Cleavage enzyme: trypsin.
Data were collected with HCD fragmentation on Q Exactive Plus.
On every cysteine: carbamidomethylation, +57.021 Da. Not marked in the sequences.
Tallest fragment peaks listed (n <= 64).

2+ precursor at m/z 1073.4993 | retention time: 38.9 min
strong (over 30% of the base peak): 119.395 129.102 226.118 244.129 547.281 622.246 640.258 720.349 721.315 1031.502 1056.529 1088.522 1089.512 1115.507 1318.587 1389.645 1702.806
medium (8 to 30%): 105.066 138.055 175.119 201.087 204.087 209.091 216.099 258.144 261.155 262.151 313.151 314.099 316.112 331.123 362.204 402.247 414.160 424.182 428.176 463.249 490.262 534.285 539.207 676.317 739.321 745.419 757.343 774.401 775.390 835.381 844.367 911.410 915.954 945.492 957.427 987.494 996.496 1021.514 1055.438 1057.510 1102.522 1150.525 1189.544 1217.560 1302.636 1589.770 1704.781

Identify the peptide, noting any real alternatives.
EPSQDTVATEPSEVEGSAANK
ID confidence: confident, 99%

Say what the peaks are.
y1-H2O at 129.102, b2-H2O at 209.091, internal GSA at 216.099, y2-NH3 at 244.129, y2 at 261.155, internal PSQ at 313.151, internal SQD at 331.123, b4-H2O at 424.182, internal PSQD at 428.176, y5 at 490.262, b5-H2O at 539.207, y6 at 547.281, b6-H2O at 640.258, y7 at 676.317, b7-H2O at 739.321, b7 at 757.343, y8 at 775.390, b9-H2O at 911.410, y11 at 1088.522, y12 at 1217.560, y13 at 1318.587, y14 at 1389.645, y16 at 1589.770, y17 at 1704.781